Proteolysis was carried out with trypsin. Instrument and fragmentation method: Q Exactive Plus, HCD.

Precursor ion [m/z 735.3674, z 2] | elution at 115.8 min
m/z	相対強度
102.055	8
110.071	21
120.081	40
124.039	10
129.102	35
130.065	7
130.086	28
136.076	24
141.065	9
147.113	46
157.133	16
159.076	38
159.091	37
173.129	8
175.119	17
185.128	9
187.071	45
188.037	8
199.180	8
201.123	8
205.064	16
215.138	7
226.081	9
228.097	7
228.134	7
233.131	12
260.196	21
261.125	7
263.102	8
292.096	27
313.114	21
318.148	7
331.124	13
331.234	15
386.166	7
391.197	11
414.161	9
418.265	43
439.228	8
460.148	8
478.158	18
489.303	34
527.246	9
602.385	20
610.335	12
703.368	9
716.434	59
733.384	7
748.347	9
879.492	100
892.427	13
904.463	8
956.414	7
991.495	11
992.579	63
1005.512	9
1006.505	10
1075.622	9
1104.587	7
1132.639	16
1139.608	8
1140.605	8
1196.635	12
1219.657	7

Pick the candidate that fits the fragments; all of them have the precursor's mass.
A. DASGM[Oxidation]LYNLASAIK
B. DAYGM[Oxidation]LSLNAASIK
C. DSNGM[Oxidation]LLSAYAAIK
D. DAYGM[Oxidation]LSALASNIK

A - DASGM[Oxidation]LYNLASAIK. Tally of matched b and y ions: 14 for A, 6 for B, 3 for C and 4 for D.

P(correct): 99%
Peak identities: y1-H2O+ at 129.102, y1-NH3+ at 130.086, Imm-Y at 136.076, y1+ at 147.113, int LA-CO at 157.133, a2+ at 159.076, int LA at 185.128, b2+ at 187.071, int GM[Oxidation] at 205.064, int NL at 228.134, int M[Oxidation]L-CO at 233.131, y2+ at 260.196, int M[Oxidation]L at 261.125, int SGM[Oxidation] at 292.096, b4-H2O+ at 313.114, int GM[Oxidation]L at 318.148, b4+ at 331.124, y3+ at 331.234, int LYN at 391.197, b5-CH4SO+ at 414.161, y4+ at 418.265, b5-H2O+ at 460.148, b5+ at 478.158, y5+ at 489.303, b6-CH4SO+ at 527.246, y6+ at 602.385, prec-CH4SO++ at 703.368, y7+ at 716.434, y8+ at 879.492, y9+ at 992.579, y11-CH4SO+ at 1132.639, y10+ at 1139.608, y10+ isotope at 1140.605, y11+ at 1196.635